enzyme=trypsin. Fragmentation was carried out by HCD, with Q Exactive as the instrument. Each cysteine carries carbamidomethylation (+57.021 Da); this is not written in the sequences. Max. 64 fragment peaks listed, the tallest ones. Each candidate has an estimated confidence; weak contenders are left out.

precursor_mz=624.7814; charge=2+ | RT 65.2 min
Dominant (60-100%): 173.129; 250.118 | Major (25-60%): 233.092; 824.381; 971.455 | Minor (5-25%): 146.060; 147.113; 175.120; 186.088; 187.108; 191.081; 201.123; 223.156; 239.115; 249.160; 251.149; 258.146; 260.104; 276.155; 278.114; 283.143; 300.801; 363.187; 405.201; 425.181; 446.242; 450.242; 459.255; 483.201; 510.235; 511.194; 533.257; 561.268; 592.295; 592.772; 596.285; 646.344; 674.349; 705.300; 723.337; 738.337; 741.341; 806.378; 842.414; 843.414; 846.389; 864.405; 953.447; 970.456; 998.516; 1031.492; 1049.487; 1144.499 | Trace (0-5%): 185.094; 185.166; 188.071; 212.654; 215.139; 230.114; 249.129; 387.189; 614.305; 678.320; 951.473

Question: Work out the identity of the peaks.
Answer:
147.113,y1
276.155,y2
363.187,y3
592.295,y5
723.337,y6
824.381,y7
971.455,y8
278.114,b2
425.181,b3
258.146,y2-H2O
806.378,y7-H2O
953.447,y8-H2O
260.104,b2-H2O
250.118,a2

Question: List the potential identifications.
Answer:
1. NYFTMTQSEK - 0.99